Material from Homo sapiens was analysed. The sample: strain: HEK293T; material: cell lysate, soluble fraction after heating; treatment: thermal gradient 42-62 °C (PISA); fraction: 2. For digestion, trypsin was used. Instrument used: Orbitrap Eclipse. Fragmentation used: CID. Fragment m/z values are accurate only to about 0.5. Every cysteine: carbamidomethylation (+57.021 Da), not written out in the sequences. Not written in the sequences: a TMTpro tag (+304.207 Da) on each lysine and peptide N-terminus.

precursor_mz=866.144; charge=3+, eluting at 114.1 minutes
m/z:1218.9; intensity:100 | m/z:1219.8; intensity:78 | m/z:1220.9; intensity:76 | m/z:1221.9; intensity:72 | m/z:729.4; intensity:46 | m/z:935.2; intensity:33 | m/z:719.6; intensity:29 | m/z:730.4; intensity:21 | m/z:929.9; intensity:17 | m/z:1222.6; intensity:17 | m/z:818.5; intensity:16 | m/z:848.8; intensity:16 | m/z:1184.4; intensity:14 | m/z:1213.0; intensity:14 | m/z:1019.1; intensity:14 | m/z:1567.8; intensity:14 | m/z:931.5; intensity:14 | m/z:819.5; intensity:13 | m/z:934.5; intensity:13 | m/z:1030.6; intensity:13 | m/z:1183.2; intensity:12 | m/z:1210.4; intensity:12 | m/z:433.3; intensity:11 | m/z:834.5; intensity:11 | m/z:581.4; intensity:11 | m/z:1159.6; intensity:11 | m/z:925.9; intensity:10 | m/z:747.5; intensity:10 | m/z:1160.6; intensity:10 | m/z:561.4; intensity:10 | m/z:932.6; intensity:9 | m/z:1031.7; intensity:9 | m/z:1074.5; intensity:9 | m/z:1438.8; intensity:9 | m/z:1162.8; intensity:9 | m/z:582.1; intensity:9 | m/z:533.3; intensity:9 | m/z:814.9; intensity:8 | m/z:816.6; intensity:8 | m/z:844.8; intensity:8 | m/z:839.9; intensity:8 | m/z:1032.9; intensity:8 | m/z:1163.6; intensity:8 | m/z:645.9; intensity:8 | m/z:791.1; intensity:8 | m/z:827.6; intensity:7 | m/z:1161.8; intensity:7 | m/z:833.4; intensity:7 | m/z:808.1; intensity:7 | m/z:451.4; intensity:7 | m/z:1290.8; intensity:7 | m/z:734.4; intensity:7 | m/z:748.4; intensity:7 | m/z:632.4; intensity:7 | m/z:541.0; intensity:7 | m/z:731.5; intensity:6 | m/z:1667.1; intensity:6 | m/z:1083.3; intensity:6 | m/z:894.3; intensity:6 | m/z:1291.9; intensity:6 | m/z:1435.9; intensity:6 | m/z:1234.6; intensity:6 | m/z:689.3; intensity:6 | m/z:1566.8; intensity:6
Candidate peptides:
1. QQWALVEFEKPVTCPR 0.99
Formula: C106[13C]14H188N26[15N]4O31S | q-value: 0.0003 | Protein match: Selenocysteine-specific elongation factor (EEFSEC, P57772) | Taxon: Homo sapiens | Residues whose order the peaks leave open: C14-R16
Interpreted peaks: 433.3: b1 | 533.3: y4 | 561.4: b2 | 581.4: y7 2+ | 632.4: y5 | 645.9: y8 2+ | 719.6: y9 2+ | 729.4: y6 | 747.5: b3 | 818.5: b4 | 833.4: y11 2+ | 931.5: b5 | 932.6: b5 13C | 934.5: b10 2+ | 1030.6: b6 | 1031.7: b6 13C | 1083.3: b13 2+ | 1159.6: b7 | 1290.8: y8 | 1291.9: y8 13C | 1435.9: b9 | 1566.8: y10